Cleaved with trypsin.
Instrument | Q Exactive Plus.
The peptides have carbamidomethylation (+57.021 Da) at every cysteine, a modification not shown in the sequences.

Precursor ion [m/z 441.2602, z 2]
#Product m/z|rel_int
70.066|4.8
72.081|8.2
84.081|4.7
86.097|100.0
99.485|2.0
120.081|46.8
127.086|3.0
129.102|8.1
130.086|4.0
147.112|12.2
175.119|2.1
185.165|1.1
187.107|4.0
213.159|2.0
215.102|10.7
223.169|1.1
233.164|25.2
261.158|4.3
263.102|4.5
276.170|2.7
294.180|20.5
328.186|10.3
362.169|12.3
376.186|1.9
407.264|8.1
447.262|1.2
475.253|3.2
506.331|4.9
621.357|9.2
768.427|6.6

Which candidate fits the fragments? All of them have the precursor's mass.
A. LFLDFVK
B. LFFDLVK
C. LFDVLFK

C, sequence LFDVLFK.

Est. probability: 99%
Labelled peaks:
- 72.081: immonium V
- 84.081: immonium K-NH3
- 86.097: immonium L/I
- 120.081: immonium F
- 129.102: y1-H2O
- 130.086: y1-NH3
- 147.112: y1
- 185.165: internal VL-CO
- 187.107: internal DV-CO
- 213.159: internal VL
- 215.102: internal DV
- 233.164: a2
- 261.158: b2
- 263.102: internal FD
- 276.170: y2-H2O
- 294.180: y2
- 328.186: internal DVL
- 362.169: internal FDV
- 376.186: b3
- 407.264: y3
- 475.253: b4
- 506.331: y4
- 621.357: y5
- 768.427: y6